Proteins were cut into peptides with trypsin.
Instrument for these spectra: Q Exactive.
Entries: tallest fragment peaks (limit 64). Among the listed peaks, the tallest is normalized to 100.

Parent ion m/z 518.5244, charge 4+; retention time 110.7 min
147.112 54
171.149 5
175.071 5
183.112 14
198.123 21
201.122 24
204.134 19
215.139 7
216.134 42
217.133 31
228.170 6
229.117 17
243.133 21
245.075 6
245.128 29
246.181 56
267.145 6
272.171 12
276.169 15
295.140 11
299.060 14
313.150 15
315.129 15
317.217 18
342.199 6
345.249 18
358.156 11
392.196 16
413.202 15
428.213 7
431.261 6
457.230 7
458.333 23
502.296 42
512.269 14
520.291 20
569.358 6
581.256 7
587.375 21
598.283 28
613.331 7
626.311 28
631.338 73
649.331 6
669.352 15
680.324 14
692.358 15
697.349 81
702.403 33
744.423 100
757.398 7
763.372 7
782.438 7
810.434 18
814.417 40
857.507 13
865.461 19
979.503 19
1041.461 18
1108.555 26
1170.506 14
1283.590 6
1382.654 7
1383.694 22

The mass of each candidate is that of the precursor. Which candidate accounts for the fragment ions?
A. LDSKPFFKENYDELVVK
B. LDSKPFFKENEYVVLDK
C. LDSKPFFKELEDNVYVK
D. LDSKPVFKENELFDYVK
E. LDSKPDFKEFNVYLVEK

Answer: A
In terms of matched b and y ions, the counts are 14 for A, 8 for B, 8 for C, 6 for D and 4 for E.

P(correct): 0.99
Explained peaks:
y1: 147.112
y2: 246.181
y3: 345.249
y4: 458.333
y5: 587.375
y6: 702.403
y7: 865.461
y8: 979.503
y9: 1108.555
y11: 1383.694
y11²⁺: 692.358
y13²⁺: 814.417
b2: 229.117
b11³⁺: 457.230
y2-H2O: 228.170
y5-H2O: 569.358
a2: 201.122
int(ELV): 342.199
int(PFF): 392.196
int(DSKP): 428.213
int(KPFF): 520.291
int(PFFKE): 649.331
int(PFFKEN): 763.372